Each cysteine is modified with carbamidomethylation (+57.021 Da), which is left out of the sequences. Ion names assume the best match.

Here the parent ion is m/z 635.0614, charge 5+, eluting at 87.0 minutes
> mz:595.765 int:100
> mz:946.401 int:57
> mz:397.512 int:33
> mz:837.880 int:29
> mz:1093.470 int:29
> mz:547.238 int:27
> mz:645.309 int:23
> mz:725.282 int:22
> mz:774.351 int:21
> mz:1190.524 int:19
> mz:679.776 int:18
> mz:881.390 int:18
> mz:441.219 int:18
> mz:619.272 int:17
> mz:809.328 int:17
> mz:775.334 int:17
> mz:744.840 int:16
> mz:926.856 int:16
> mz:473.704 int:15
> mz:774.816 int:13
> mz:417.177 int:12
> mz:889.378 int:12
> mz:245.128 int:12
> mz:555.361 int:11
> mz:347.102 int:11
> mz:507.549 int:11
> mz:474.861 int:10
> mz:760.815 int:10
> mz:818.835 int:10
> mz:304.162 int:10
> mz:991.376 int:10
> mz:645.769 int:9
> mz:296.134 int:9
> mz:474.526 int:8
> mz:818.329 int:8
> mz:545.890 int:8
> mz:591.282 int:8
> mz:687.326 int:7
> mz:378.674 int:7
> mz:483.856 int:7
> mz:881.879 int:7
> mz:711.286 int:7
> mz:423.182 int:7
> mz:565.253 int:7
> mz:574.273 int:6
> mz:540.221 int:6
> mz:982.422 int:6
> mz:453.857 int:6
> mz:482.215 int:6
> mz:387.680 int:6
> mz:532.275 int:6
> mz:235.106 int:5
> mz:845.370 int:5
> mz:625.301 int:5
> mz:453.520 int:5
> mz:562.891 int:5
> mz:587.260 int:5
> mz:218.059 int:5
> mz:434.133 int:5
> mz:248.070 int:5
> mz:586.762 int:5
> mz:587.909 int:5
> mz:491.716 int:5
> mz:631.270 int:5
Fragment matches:
m/z 304.162: y2 +ER
m/z 441.219: y3 +H
m/z 645.309: y5 +GF
m/z 774.351: y6 +E
m/z 387.680: y6++
m/z 889.378: y7 +D
m/z 946.401: y8 +G
m/z 473.704: y8++
m/z 1093.470: y9 +F
m/z 547.238: y9++
m/z 1190.524: y10 +P
m/z 595.765: y10++
m/z 397.512: y10+++
m/z 296.134: b3 +GTH
m/z 482.215: b4 +W
m/z 619.272: b5 +H
m/z 845.370: b7 +PE
m/z 982.422: b8 +H
m/z 491.716: b8++
m/z 565.253: b9++ +F
m/z 725.282: b11++ +CC
m/z 483.856: b11+++
m/z 774.816: b12++ +V
m/z 818.329: b13++ +S
m/z 545.890: b13+++
m/z 926.856: b15++ +CG
m/z 991.376: b16++ +E
m/z 378.674: y6-H2O++
m/z 586.762: y10-H2O++
m/z 809.328: b13-H2O++
m/z 591.282: a5
m/z 218.059: int. CG
m/z 245.128: int. PF
m/z 248.070: int. SC
m/z 347.102: int. CGE
m/z 417.177: int. PFGD
m/z 434.133: int. SCGE
m/z 587.260: y10-H2O++ 13C
m/z 818.835: b13++ 13C
Rank 1: GTHWHPEHFCCVSCGEPFGDEGFHER - confident, 99%
Modified residues: only the fixed ones | Formula: C137H183N41O42S3 | Calculated monoisotopic mass: 3170.2606 Da | Intensity explained: 72% | From protein: Transforming growth factor beta-1-induced transcript 1 protein (TGFB1I1, O43294) | Neutral mass: 3170.271 Da | Residues the ladder does not order: G1-H3, P6-E7, C14-G15, G22-F23, E25-R26

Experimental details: In terms of species, the sample is from Homo sapiens. The sample: material: peripheral blood mononuclear cell nuclear extract; treatment: none (nuclear proteome); extract: nuclear extract, FASP digest; method: label-free, SAX fractionation; fraction: SAX pH 4. Ions fragmented via HCD.